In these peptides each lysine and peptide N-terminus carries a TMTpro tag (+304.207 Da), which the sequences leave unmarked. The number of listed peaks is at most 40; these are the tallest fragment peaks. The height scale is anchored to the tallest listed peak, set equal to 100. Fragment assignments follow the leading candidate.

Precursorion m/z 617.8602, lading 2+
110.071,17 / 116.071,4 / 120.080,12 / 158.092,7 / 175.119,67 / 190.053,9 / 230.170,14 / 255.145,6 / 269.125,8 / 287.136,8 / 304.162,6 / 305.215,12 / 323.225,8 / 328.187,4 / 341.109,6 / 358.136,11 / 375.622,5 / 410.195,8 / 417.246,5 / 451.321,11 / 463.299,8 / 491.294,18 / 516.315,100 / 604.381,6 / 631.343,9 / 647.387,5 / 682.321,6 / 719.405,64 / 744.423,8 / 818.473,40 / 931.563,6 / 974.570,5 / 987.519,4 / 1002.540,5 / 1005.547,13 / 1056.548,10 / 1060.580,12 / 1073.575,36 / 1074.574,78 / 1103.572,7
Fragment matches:
- 158.092: y1-NH3
- 175.119: y1
- 287.136: y2-NH3
- 304.162: y2
- 305.215: intact tag
- 328.187: int LDV
- 417.246: y3
- 463.299: a1
- 491.294: b1
- 516.315: y4
- 604.381: b2
- 631.343: y5
- 719.405: b3
- 744.423: y6
- 818.473: b4
- 931.563: b5
Peptide: WLDVIER, 99%
Elemental formula: C51[13C]7H92N12[15N]2O15
Precursor mass error: +1.3 ppm
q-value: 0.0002
Taxon: Mus musculus
Observed mass: 1233.706 Da

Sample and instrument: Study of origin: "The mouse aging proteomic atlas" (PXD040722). Sample species: Mus musculus. Experimental condition: strain: C57BL/6J; genotype: wild type; mixed in run: ages 6, 15, 24 and 30 months. Digested with trypsin. MS instrument: Orbitrap Fusion Lumos.